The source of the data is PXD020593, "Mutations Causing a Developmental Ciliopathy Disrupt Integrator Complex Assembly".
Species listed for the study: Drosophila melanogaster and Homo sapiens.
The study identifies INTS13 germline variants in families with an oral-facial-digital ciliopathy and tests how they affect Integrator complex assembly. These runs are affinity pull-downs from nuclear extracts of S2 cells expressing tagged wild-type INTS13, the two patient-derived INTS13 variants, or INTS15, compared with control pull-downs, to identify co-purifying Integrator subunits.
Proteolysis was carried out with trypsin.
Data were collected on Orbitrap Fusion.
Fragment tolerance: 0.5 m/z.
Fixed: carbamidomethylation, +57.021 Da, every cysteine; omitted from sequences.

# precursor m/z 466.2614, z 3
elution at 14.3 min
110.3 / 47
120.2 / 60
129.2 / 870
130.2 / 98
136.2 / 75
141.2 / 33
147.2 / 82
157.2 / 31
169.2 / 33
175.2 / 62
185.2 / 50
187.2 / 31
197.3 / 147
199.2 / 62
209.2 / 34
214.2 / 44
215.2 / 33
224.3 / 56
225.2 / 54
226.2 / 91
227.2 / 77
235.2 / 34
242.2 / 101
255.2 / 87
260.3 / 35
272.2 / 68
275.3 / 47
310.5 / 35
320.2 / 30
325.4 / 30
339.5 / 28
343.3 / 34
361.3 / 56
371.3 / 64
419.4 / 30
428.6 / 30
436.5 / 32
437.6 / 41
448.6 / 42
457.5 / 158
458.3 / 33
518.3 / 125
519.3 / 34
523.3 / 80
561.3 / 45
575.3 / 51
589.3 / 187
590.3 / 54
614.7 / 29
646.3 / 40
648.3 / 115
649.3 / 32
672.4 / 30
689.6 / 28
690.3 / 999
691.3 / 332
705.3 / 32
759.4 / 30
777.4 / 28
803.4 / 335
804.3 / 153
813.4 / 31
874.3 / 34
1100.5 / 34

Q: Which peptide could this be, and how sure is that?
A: APKPEPESSLTLK [near certain]

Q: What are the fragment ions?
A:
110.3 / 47 [?]
120.2 / 60 [?]
129.2 / 870 [y1-18]
130.2 / 98 [?]
136.2 / 75 [?]
141.2 / 33 [a2]
147.2 / 82 [y1]
157.2 / 31 [?]
169.2 / 33 [b2]
175.2 / 62 [?]
185.2 / 50 [?]
187.2 / 31 [?]
197.3 / 147 [?]
199.2 / 62 [?]
209.2 / 34 [?]
214.2 / 44 [?]
215.2 / 33 [?]
224.3 / 56 [?]
225.2 / 54 [?]
226.2 / 91 [?]
227.2 / 77 [?]
235.2 / 34 [?]
242.2 / 101 [y2-18]
255.2 / 87 [?]
260.3 / 35 [y2]
272.2 / 68 [?]
275.3 / 47 [?]
310.5 / 35 [?]
320.2 / 30 [?]
325.4 / 30 [?]
339.5 / 28 [?]
343.3 / 34 [y3-18]
361.3 / 56 [y3]
371.3 / 64 [?]
419.4 / 30 [?]
428.6 / 30 [?]
436.5 / 32 [?]
437.6 / 41 [?]
448.6 / 42 [?]
457.5 / 158 [?]
458.3 / 33 [?]
518.3 / 125 [?]
519.3 / 34 [?]
523.3 / 80 [b5]
561.3 / 45 [y5]
575.3 / 51 [?]
589.3 / 187 [?]
590.3 / 54 [?]
614.7 / 29 [?]
646.3 / 40 [?]
648.3 / 115 [y6]
649.3 / 32 [y6 iso1]
672.4 / 30 [?]
689.6 / 28 [?]
690.3 / 999 [?]
691.3 / 332 [?]
705.3 / 32 [?]
759.4 / 30 [?]
777.4 / 28 [y7]
803.4 / 335 [?]
804.3 / 153 [?]
813.4 / 31 [?]
874.3 / 34 [?]
1100.5 / 34 [y10]